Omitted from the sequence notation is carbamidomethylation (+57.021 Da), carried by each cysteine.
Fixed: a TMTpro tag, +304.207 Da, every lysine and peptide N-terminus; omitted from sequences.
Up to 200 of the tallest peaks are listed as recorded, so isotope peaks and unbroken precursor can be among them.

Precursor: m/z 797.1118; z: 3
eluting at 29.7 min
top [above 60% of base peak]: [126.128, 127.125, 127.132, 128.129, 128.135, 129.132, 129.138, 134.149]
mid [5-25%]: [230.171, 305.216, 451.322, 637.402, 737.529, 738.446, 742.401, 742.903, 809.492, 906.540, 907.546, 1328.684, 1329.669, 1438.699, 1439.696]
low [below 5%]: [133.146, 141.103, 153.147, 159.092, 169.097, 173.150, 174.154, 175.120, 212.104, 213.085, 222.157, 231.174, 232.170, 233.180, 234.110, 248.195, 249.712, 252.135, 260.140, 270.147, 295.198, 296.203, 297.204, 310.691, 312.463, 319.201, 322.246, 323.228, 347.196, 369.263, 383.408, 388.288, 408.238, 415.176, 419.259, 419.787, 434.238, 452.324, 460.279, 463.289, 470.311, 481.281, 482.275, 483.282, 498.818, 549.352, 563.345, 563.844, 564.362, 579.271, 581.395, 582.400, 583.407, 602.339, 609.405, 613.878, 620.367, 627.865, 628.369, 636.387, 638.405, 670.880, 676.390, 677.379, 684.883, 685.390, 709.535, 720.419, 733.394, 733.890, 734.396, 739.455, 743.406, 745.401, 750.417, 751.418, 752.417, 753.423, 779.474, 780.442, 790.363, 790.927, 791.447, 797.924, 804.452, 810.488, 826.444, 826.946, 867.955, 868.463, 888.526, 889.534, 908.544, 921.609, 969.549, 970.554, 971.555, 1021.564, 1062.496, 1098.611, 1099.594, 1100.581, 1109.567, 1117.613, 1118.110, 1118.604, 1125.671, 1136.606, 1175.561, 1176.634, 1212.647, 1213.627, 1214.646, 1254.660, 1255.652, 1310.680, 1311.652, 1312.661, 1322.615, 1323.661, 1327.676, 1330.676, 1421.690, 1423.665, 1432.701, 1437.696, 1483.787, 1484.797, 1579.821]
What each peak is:
reporter: 126.128
reporter: 127.125
reporter: 127.132
reporter: 128.129
reporter: 128.135
reporter: 129.132
reporter: 129.138
reporter: 133.146
reporter: 134.149
internal PA-CO: 141.103
imm W: 159.092
internal PA: 169.097
internal DP: 213.085
internal PAT-H2O: 252.135
internal PAT: 270.147
tag ion: 305.216
y2-NH3++: 310.691
y2++: 319.201
b1++: 369.263
b2++: 419.787
y1: 451.322
y1 isotope: 452.324
b3++: 470.311
b4++: 498.818
b5++: 563.345
b5++ isotope: 563.844
y2-NH3: 620.367
b6++: 627.865
b6++ isotope: 628.369
y2: 637.402
y2 isotope: 638.405
b7++: 684.883
b7++ isotope: 685.390
a1: 709.535
b8-H2O++: 733.394
b8-H2O++ isotope: 733.890
b8-H2O++ 2nd isotope: 734.396
b1: 737.529
y3: 738.446
y3 isotope: 739.455
b8++: 742.401
b8++ isotope: 742.903
b8++ 2nd isotope: 743.406
b9++: 790.927
p-NH3+++: 791.447
y4: 809.492
y4 isotope: 810.488
b10++: 826.444
b10++ isotope: 826.946
b11-H2O++: 867.955
b11-H2O++ isotope: 868.463
y5-H2O: 888.526
y5-H2O isotope: 889.534
y5: 906.540
y5 isotope: 907.546
y5 2nd isotope: 908.544
b3-H2O: 921.609
y6: 1021.564
y7-H2O: 1117.613
b5: 1125.671
y10-H2O: 1432.701
b8: 1483.787
b8 isotope: 1484.797
Likeliest peptide: KTTGEENDPATWK
Match probability: 0.99
PTMs: only the fixed ones | Formula: C87[13C]21H172N20[15N]6O33 | Theoretical neutral mass: 2388.3107 Da | Bond coverage: 12 of 12 | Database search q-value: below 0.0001 | Protein match: Isoform 6 of Dynamin-1-like protein (Dnm1l, Q8K1M6-6) | Location: 77-89 | Measured neutral mass: 2388.314 Da | Residues the ladder does not order: none

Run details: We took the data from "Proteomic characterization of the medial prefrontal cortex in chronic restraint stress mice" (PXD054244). Taxonomy: Mus musculus. Conditions of this sample: material: medial prefrontal cortex. Cleaved with trypsin. Acquisition was done on Orbitrap Fusion Lumos.